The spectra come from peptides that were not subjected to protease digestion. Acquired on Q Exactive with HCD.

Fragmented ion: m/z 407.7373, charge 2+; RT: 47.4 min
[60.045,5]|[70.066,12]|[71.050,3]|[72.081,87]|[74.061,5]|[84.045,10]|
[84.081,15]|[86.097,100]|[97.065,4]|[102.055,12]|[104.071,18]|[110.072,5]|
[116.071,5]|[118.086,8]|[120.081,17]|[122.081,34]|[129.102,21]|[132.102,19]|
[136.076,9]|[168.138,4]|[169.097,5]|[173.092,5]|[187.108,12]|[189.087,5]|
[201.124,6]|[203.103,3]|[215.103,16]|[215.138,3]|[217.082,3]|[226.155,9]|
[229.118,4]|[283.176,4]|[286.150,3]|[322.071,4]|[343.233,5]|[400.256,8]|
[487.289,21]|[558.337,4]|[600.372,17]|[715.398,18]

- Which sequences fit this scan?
  VDISGPKV (confidence 98%)

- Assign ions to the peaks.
  y1 +V at 118.086, y3 +PK at 343.233, y4 +G at 400.256, y5 +S at 487.289, y6 +I at 600.372, y7 +D at 715.398, b2 +VD at 215.103, a2 at 187.108, internal IS at 201.124, internal PK at 226.155, internal DI at 229.118, internal GPK at 283.176, imm S at 60.045, imm P at 70.066, imm V at 72.081, imm K-NH3 at 84.081, imm L/I at 86.097

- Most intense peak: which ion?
  Peak at m/z 86.097, assigned imm L/I: the immonium ion of leucine or isoleucine.